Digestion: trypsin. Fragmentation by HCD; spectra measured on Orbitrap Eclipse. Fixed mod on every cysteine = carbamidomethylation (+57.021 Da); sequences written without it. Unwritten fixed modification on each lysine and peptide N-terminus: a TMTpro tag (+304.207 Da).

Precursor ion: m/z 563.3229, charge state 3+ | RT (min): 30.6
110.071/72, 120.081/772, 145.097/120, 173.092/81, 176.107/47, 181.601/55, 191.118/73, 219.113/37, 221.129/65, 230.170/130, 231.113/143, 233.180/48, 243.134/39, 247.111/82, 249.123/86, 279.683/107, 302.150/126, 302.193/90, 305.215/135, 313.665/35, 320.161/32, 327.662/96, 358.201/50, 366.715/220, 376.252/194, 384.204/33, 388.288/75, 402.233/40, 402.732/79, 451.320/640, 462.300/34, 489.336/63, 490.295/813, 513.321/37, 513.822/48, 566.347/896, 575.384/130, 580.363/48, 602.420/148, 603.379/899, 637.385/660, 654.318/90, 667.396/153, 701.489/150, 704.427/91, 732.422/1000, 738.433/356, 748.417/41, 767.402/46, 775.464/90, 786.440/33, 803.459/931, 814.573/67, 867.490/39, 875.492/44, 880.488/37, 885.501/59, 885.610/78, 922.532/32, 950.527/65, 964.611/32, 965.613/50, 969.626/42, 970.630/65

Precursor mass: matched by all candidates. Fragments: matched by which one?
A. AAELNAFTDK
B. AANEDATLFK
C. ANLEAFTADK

C
b and y ions matched: 6 for A, 2 for B and 11 for C.

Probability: 99%
Peak identities:
* 732.422 = b4
* 803.459 = b5
* 603.379 = b3
* 566.347 = y2
* 490.295 = b2
* 120.081 = immonium F
* 637.385 = y3
* 451.320 = y1
* 738.433 = y4
* 376.252 = b1
* 231.113 = int FT-H2O
* 305.215 = cleaved tag
* 575.384 = a3
* 302.150 = int AFT-H2O
* 145.097 = int TA-CO
* 704.427 = a4
* 775.464 = a5
* 249.123 = int FT
* 173.092 = int TA
* 191.118 = int AF-CO
* 950.527 = b6
* 221.129 = int FT-CO
* 885.501 = y5
* 243.134 = int LE
* 867.490 = y5-H2O
* 219.113 = int AF
* 462.300 = a2
* 320.161 = int AFT
* 922.532 = a6
Another precursor seems to contribute: ALIVLAHSEK [z=3] - b2 489.336, y2 580.363, b3 602.420, y3 667.396, b4 701.489, b5 814.573, y5 875.492, b6 885.610